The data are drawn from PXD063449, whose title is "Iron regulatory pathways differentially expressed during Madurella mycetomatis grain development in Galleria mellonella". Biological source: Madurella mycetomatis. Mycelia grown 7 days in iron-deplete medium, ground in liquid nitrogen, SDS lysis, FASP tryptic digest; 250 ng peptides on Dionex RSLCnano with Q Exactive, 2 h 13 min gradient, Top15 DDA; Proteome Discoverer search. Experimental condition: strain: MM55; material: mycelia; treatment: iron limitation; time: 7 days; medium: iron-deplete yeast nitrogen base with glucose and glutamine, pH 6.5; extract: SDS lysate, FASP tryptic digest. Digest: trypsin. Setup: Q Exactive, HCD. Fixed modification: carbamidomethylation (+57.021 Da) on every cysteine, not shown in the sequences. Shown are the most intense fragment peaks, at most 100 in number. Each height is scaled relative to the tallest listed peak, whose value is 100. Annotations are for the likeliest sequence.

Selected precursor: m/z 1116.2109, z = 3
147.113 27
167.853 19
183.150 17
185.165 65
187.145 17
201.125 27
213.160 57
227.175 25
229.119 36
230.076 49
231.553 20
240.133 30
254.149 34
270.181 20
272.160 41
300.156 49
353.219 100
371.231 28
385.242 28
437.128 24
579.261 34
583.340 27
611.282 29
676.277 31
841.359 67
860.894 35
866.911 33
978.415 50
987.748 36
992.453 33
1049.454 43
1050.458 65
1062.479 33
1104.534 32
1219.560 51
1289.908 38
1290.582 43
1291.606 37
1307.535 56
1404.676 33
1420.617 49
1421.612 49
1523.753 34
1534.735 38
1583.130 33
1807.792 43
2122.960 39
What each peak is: y(1) +K at 147.113 | y(5) at 579.261 | y(7) +FD at 841.359 | y(8) +H at 978.415 | y(9) +A at 1049.454 | y(11) +EE at 1307.535 | y(12) +L at 1420.617 | y(19) at 2122.960 | b(2) +LV at 213.160 | b(3) +G at 270.181 | b(4) +T at 371.231 | y(6)-H2O at 676.277 | b(4)-H2O at 353.219 | a(2) at 185.165 | internal GTI-H2O at 254.149 | internal GTI at 272.160 | internal LDA at 300.156 | internal GTIL at 385.242 | y(12) isotope at 1421.612
Candidate sequences: {"LVGTILDAIDNVTNTSADLLEEAHFDTDSEK": "90%"}
PTMs: none
Theoretical neutral mass: 3345.6100 Da
Mass error: +0.3 ppm
Share of listed intensity explained: 48%
Source protein: Mevalonate kinase (MMYC01_209764, A0A175VP82)
Observed mass: 3345.611 Da
Residues the ladder does not order: L1-V2, I5-V12, T13-L19, F25-D26, T27-E30